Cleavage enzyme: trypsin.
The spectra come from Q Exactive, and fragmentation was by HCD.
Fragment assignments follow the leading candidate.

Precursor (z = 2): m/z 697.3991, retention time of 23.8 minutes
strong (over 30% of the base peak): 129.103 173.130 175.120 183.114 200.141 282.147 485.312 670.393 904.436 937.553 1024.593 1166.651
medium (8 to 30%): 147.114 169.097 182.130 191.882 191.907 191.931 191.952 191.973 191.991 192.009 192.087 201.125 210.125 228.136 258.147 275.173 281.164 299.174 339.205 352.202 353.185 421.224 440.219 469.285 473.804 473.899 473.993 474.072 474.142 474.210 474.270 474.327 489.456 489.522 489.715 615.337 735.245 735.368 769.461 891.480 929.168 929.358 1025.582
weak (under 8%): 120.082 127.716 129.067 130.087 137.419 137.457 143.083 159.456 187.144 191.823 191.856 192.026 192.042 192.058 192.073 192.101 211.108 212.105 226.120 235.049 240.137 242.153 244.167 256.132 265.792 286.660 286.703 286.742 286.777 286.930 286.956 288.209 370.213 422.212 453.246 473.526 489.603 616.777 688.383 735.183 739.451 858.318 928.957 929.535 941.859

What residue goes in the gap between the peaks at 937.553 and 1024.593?
With a residue mass of 87.032, serine (S) matches the gap of 87.040.

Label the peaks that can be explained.
y1 +K at 147.114 | y2 +Q at 275.173 | y4 +PL at 485.312 | y6 +GQ at 670.393 | y7 +V at 769.461 | y9 +PA at 937.553 | y9++ at 469.285 | y10 +S at 1024.593 | y12 +AA at 1166.651 | b2 +QV at 228.136 | b3 +A at 299.174 | b4 +A at 370.213 | y1-H2O at 129.103 | y1-NH3 at 130.087 | y2-NH3 at 258.147 | b2-H2O at 210.125 | b2-NH3 at 211.108 | b3-H2O at 281.164 | b3-NH3 at 282.147 | b4-H2O at 352.202 | b4-NH3 at 353.185 | b5-NH3 at 440.219 | b10-H2O at 891.480 | a2 at 200.141 | internal AA at 143.083 | internal PA at 169.097 | internal QP at 226.120 | internal LQ at 242.153 | internal ASP at 256.132 | internal QPL at 339.205 | internal PAVGQ at 453.246

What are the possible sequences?
QVAASPAVGQPLQK [firm, 99%]

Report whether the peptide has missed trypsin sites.
It has none.

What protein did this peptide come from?
DNA topoisomerase 2-binding protein 1 (TOPBP1, Q92547), residues 801 to 814.

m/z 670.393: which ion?
That's y6 at m/z 670.393, in other words the last 6 residues (GQPLQK), charge 1+.